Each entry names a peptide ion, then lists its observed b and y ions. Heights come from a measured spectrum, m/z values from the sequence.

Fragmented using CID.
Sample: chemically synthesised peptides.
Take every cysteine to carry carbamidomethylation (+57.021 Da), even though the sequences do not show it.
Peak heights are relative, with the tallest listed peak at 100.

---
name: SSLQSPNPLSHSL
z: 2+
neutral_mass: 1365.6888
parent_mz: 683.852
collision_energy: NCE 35
m_z: [1279.664, 1235.601, 1192.632, 1148.569, 1079.548, 1011.511, 951.489, 924.479, 864.457, 811.394, 767.405, 714.342, 653.362, 640.336, 618.304, 600.299, 596.820, 574.788, 556.309, 540.278, 503.246, 476.248, 443.225, 432.732, 416.214, 356.193, 327.184, 288.155, 219.134]
height: [1, 1, 1, 1, 9, 3, 100, 8, 93, 1, 5, 9, 28, 3, 10, 5, 35, 2, 1, 14, 16, 1, 12, 2, 13, 4, 1, 4, 1]
annotation: ["y12", "b12", "y11", "b11", "y10", "b10", "y9", "b9", "y8", "b8", "y7", "b7", "y6", "y12²⁺", "b12²⁺", "b6", "y11²⁺", "b11²⁺", "y5", "y10²⁺", "b5", "y9²⁺", "y4", "y8²⁺", "b4", "y3", "y6²⁺", "b3", "y2"]

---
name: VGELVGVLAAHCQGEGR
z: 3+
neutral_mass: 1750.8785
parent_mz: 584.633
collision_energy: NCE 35
m_z: [1254.601, 1098.511, 1046.599, 985.427, 914.390, 909.540, 843.353, 838.503, 826.912, 798.402, 789.391, 767.466, 760.880, 733.880, 706.294, 696.359, 677.338, 667.848, 654.382, 627.804, 603.819, 599.293, 555.314, 549.759, 546.263, 523.803, 498.292, 493.217, 457.698, 422.180, 418.204, 399.224, 361.183, 353.650, 286.140, 232.140, 181.095, 175.119]
height: [1, 1, 1, 1, 1, 2, 1, 3, 28, 19, 1, 7, 1, 29, 2, 1, 67, 2, 5, 100, 1, 15, 4, 18, 1, 1, 29, 16, 9, 6, 1, 16, 1, 1, 7, 1, 1, 1]
annotation: ["y12", "y10", "b11", "y9", "y8", "b10", "y7", "b9", "y16²⁺", "y15²⁺", "b16²⁺", "b8", "b15²⁺", "y14²⁺", "y6", "b14²⁺", "y13²⁺", "b13²⁺", "b7", "y12²⁺", "b12²⁺", "y11²⁺", "b6", "y10²⁺", "y5", "b11²⁺", "b5", "y9²⁺", "y8²⁺", "y7²⁺", "y4", "b4", "y3", "y6²⁺", "b3", "y2", "y3²⁺", "y1"]

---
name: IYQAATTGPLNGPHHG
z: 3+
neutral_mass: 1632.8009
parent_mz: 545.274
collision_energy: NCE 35
m_z: [1130.584, 1087.528, 1016.541, 986.480, 903.457, 885.433, 828.411, 806.404, 779.892, 760.866, 749.383, 731.358, 711.362, 679.334, 648.335, 618.274, 615.305, 579.786, 544.268, 504.231, 493.744, 476.250, 447.210, 443.220, 414.709, 405.213, 366.183, 350.157, 309.641, 277.155, 224.109, 213.098]
height: [1, 1, 1, 1, 1, 2, 2, 1, 1, 16, 1, 2, 1, 100, 2, 3, 46, 20, 1, 4, 7, 6, 7, 14, 6, 11, 1, 1, 1, 14, 1, 1]
annotation: ["b11", "y11", "b10", "y10", "b9", "y9", "y8", "b8", "b15²⁺", "y15²⁺", "b7", "y7", "b14²⁺", "y14²⁺", "b6", "y6", "y13²⁺", "y12²⁺", "y11²⁺", "y5", "y10²⁺", "b4", "y4", "y9²⁺", "y8²⁺", "b3", "y7²⁺", "y3", "y6²⁺", "b2", "y4²⁺", "y2"]

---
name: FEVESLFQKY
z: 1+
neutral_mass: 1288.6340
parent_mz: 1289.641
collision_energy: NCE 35
m_z: [1142.573, 1108.567, 1013.530, 980.472, 914.462, 852.414, 785.419, 705.345, 698.387, 592.261, 585.303, 505.229, 438.235, 376.187]
height: [5, 41, 89, 75, 36, 66, 100, 88, 27, 14, 76, 28, 10, 15]
annotation: ["y9", "b9", "y8", "b8", "y7", "b7", "y6", "b6", "y5", "b5", "y4", "b4", "y3", "b3"]